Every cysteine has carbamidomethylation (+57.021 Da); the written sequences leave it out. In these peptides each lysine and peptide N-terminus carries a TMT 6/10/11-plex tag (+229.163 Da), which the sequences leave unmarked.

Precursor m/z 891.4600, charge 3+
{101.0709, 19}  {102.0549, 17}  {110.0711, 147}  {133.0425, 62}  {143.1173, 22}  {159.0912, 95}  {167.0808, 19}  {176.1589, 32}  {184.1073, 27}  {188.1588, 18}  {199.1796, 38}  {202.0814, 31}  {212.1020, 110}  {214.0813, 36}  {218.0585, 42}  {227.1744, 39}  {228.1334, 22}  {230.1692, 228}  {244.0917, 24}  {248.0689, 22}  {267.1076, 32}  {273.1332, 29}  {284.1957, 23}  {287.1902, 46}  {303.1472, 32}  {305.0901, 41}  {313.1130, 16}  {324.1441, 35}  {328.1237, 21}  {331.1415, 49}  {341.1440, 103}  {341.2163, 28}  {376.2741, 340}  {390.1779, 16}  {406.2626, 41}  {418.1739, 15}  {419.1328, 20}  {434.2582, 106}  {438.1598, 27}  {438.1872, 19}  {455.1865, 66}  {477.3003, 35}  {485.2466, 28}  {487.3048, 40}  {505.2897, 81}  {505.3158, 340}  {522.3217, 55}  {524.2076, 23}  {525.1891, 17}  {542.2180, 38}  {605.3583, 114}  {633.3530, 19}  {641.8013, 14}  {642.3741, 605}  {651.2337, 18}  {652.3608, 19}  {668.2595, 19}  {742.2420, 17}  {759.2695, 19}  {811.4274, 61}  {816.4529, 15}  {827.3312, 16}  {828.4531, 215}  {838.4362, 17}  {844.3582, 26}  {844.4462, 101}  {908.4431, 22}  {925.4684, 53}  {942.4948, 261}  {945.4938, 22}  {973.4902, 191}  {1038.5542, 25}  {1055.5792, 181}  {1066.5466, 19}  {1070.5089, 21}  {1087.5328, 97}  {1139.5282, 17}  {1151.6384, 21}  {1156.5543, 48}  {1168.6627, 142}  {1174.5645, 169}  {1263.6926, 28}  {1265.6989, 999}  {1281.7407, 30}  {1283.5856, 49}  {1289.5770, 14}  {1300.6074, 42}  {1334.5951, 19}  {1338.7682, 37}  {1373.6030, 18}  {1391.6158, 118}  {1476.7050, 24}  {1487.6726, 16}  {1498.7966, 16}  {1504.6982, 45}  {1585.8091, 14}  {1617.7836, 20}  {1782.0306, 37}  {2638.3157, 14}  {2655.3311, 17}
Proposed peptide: GFAQPNENSCGILLNWHEK, 99%
Molecular formula: C113[13C]8H184N30[15N]2O34S | Calculated mass: 2671.3583 Da | Precursor error: -0.0 ppm | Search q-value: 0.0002 | Precursor neutral mass: 2671.358 Da | Order not shown by the fragments: P5-N6
Identified fragments: 101.0709 is Q immonium | 102.0549 is E immonium | 110.0711 is H immonium | 133.0425 is C(cam) immonium | 159.0912 is W immonium | 184.1073 is PN-CO internal | 199.1796 is IL-CO internal | 202.0814 is NS internal | 212.1020 is PN internal | 218.0585 is CG internal | 227.1744 is IL internal | 228.1334 is LN internal | 230.1692 is cleaved tag | 244.0917 is NE internal | 248.0689 is SC internal | 267.1076 is HE internal | 284.1957 is GIL internal | 287.1902 is b1 | 305.0901 is SCG internal | 324.1441 is WH internal | 331.1415 is CGI internal | 341.1440 is PNE internal | 341.2163 is LLN internal | 376.2741 is y1 | 406.2626 is a2 | 418.1739 is SCGI internal | 419.1328 is NSCG internal | 434.2582 is b2 | 438.1872 is NWH internal | 455.1865 is PNEN internal | 477.3003 is a3 | 487.3048 is y2-H2O | 505.2897 is b3 | 505.3158 is y2 | 542.2180 is PNENS internal | 605.3583 is a4 | 633.3530 is b4 | 642.3741 is y3 | 811.4274 is y4-NH3 | 816.4529 is a6 | 828.4531 is y4 | 844.4462 is b6 | 925.4684 is y5-NH3 | 942.4948 is y5 | 945.4938 is a7 | 973.4902 is b7 | 1038.5542 is y6-NH3 | 1055.5792 is y6 | 1070.5089 is b8-NH3 | 1087.5328 is b8 | 1151.6384 is y7-NH3 | 1156.5543 is b9-H2O | 1168.6627 is y7 | 1174.5645 is b9 | 1281.7407 is y8 | 1334.5951 is b10 | 1338.7682 is y9 | 1373.6030 is b11-H2O | 1391.6158 is b11 | 1476.7050 is a12 | 1487.6726 is b12-NH3 | 1498.7966 is y10 | 1504.6982 is b12 | 1617.7836 is b13

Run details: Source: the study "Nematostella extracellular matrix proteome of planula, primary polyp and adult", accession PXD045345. The biological material was derived from Nematostella vectensis. The sample: material: decellularized mesoglea (extracellular matrix). Cleavage enzyme: trypsin. Mass spectrometer used: Q Exactive.